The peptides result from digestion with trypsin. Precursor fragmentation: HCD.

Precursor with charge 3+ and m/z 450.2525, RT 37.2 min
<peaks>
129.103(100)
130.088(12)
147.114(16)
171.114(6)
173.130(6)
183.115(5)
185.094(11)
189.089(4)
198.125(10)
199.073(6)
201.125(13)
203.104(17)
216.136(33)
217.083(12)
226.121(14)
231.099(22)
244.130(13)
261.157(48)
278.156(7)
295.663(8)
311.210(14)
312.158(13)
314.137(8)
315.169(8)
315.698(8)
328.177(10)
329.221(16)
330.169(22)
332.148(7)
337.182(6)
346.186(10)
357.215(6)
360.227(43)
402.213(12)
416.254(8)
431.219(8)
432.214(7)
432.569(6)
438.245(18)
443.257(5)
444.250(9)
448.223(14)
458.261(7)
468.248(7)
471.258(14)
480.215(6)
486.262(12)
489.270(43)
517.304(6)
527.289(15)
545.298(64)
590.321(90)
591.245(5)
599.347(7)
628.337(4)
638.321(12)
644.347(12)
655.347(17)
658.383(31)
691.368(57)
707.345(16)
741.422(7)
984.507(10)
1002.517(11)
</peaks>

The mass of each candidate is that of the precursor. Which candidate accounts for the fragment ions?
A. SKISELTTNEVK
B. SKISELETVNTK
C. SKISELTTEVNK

Result: C, SKISELTTEVNK. The number of matched b and y ions is 11 for A, 8 for B and 13 for C.

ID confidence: 99%
Peak labels: y1-H2O = 129.103 | y5 = 590.321 | b5 = 545.298 | y6 = 691.368 | y2 = 261.157 | y3 = 360.227 | y4 = 489.270 | b2 = 216.136 | b6 = 658.383 | internal-TE = 231.099 | internal-ISE = 330.169 | internal-TT = 203.104 | b3 = 329.221 | y1 = 147.114 | b5-H2O = 527.289 | y4-H2O = 471.258 | b3-H2O = 311.210 | y2-NH3 = 244.130 | internal-ISE-H2O = 312.158 | internal-IS = 201.125 | y1-NH3 = 130.088 | b9-H2O++ = 486.262 | internal-SE = 217.083 | y9-H2O = 1002.517 | internal-TT-H2O = 185.094 | y6++ = 346.186 | b2-H2O = 198.125 | parent-H2O+++ = 444.250 | y5++ = 295.663 | b4 = 416.254 | internal-SELT = 431.219 | internal-TTE-H2O = 314.137 | internal-TTE = 332.148 | b7-H2O = 741.422 | a5 = 517.304 | internal-IS-CO = 173.130 | internal-SE-H2O = 199.073 | y6-H2O++ = 337.182 | internal-IS-H2O = 183.115 | internal-ISEL = 443.257 | internal-SE-CO = 189.089